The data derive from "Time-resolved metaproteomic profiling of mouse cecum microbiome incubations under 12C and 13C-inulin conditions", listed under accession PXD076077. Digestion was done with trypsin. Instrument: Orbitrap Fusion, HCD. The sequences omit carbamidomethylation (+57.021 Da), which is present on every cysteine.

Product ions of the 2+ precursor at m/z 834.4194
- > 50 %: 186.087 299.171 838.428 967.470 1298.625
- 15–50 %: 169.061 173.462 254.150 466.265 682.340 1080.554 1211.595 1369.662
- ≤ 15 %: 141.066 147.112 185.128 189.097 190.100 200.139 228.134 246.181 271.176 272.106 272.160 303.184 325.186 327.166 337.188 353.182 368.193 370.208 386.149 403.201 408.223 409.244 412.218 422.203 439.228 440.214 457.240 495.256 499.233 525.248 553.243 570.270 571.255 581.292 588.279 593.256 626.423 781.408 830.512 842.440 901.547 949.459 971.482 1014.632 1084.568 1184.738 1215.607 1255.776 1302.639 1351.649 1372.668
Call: ANLASMIEGVTDGYVK, secure
PTMs: none; Chemical formula: C72H118N18O25S; Matched intensity: 76%; Bonds covered: 14 of 15; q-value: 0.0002; Residues whose order the peaks leave open: A1-N2
Peak identities: 147.112 y1; 169.061 b2-NH3; 185.128 internal LA; 186.087 b2; 200.139 internal NL-CO; 228.134 internal NL; 246.181 y2; 254.150 internal LAS-H2O; 271.176 a3; 272.160 internal LAS; 299.171 b3; 353.182 b4-NH3; 370.208 b4; 403.201 internal LASM; 409.244 y3; 439.228 b5-H2O; 440.214 b5-NH3; 457.240 b5; 466.265 y4; 570.270 b6-H2O; 571.255 b6-NH3; 581.292 y5; 588.279 b6; 682.340 y6; 781.408 y7; 838.428 y8; 949.459 y9-H2O; 967.470 y9; 1080.554 y10; 1211.595 y11; 1298.625 y12; 1351.649 y13-H2O; 1369.662 y13